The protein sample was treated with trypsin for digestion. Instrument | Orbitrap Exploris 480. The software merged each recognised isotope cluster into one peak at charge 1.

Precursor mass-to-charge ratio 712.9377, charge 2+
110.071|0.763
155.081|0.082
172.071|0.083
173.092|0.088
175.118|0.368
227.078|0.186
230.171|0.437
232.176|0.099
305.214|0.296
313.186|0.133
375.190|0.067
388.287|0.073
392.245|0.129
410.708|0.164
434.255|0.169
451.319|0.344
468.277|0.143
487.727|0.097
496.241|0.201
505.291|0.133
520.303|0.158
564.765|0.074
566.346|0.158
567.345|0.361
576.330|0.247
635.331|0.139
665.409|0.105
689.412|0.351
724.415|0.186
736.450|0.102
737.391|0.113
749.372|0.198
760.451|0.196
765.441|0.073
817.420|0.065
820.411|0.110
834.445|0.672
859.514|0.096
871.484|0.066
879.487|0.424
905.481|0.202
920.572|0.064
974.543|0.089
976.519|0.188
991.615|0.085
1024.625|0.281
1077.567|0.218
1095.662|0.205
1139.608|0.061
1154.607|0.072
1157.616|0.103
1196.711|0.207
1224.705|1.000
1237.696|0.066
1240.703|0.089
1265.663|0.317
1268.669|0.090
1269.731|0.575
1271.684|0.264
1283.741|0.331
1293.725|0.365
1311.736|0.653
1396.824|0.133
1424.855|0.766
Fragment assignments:
* 451.319 = y1 +K(tmtpro)
* 566.346 = y2 +D
* 665.409 = y3 +V
* 736.450 = y4 +A
* 920.572 = y6 +AL
* 991.615 = y7 +A
* 434.255 = b1 +(tmtpro)-E
* 505.291 = b2 +A
* 576.330 = b3 +A
* 689.412 = b4 +L
* 760.451 = b5 +A
* 859.514 = b6 +V
* 974.543 = b7 +D
* 1424.855 = p
* 305.214 = intact tag
Proposed peptides:
  (tmtpro)-EAALAVDK(tmtpro), very likely
Modifications: a TMTpro tag on the N-terminus and a TMTpro tag on K8
Formula: C51[13C]14H111N11[15N]4O19
Bonds covered: 7 of 7
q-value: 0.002
Precursor neutral mass: 1423.861 Da